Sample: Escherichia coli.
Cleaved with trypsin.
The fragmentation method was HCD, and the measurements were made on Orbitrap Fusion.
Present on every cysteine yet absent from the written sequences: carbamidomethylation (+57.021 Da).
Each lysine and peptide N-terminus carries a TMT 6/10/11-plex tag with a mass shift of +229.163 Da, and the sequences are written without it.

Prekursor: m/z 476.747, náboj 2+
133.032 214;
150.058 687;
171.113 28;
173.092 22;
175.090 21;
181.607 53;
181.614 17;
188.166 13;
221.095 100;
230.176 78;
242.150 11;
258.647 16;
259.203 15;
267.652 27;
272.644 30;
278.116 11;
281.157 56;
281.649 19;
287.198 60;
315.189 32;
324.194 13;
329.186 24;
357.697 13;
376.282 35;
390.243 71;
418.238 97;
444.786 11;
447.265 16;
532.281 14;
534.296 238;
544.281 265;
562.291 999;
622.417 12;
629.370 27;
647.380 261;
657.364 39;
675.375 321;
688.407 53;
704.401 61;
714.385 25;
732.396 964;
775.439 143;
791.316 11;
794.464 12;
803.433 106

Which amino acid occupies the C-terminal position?
The residue is methionine (M).

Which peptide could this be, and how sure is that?
- GMGSLGAM, confident

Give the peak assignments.
150.058 (y1), 221.095 (y2), 278.116 (y3), 287.198 (b1), 418.238 (b2), 562.291 (b4), 675.375 (b5), 732.396 (b6), 803.433 (b7), 544.281 (b4-H2O), 657.364 (b5-H2O), 714.385 (b6-H2O), 259.203 (a1), 390.243 (a2), 447.265 (a3), 534.296 (a4), 647.380 (a5), 704.401 (a6), 775.439 (a7), 171.113 (internal LG), 242.150 (internal LGA), 329.186 (internal SLGA)

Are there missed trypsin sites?
None present.